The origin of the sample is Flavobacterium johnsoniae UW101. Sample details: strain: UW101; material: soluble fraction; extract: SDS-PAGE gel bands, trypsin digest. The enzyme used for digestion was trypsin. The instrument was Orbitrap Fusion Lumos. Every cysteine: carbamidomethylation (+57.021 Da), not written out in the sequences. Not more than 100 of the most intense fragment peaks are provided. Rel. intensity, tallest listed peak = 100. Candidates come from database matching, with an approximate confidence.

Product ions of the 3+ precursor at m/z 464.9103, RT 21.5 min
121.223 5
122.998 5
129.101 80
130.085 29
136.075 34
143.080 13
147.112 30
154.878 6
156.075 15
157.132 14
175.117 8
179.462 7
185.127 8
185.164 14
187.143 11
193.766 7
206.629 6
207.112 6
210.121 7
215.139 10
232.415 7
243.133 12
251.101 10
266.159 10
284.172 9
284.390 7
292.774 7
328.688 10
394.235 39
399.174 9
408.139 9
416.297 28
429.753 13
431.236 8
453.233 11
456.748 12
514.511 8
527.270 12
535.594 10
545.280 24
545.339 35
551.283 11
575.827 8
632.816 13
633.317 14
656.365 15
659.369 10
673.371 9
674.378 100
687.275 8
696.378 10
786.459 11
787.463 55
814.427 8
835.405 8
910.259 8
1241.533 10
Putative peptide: KYDEALKNFHK
Posterior probability: 0.99
Not ruled out: nothing close
Chemical formula: C64H97N17O18; Calculated mass: 1391.7197 Da; Precursor mass error: -7.7 ppm; Bonds covered: 8 of 10; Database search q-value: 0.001; Protein: histidine kinase (Fjoh_0229, A5FNE5); Residues: 83-93; Measured neutral mass: 1391.709 Da
Peak identities:
y1-18	129.10
y1-17	130.09
Y immonium	136.08
y1	147.11
y2-18	266.16
y2	284.17
y3	431.24
y4-18	527.27
y4	545.28
y9^2	551.28
y10^2	632.82
y10^2 13C	633.32
y5	673.37
y6	786.46
Likely interfering peptide: AAIEELRK [z=2] - b2 143.08, y3 416.30, y4 545.34, y5 674.38, y6 787.46